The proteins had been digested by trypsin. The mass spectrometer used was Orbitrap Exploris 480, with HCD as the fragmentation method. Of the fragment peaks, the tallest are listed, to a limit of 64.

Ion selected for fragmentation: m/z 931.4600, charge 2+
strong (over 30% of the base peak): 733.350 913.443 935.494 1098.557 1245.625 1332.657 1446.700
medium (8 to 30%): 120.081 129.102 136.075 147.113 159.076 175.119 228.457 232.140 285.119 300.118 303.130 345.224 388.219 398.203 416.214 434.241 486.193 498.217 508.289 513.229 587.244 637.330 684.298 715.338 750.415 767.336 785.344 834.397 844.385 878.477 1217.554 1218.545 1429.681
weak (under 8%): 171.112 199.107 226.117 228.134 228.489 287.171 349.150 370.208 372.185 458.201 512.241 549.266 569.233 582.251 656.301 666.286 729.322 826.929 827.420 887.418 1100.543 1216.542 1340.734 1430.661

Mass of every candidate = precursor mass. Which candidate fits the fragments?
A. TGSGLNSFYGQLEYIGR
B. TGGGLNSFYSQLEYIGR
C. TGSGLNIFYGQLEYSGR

Answer: A (TGSGLNSFYGQLEYIGR). Compare the matched b and y ions: 15 for A, 8 for B and 7 for C.

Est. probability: 0.99
Peaks accounted for: 935.494 y8, 1098.557 y9, 1446.700 y12, 1332.657 y11, 1245.625 y10, 232.140 y2, 508.289 y4, 750.415 y6, 637.330 y5, 388.219 a5, 175.119 y1, 120.081 Imm-F, 136.075 Imm-Y, 285.119 b4-H2O, 345.224 y3, 303.130 b4, 416.214 b5, 715.338 y12-NH3++, 513.229 b6-NH3, 159.076 b2, 398.203 b5-H2O, 1429.681 y12-NH3, 878.477 y7, 512.241 b6-H2O, 228.134 internal LN, 171.112 internal GL, 349.150 internal NSF, 372.185 internal SGLN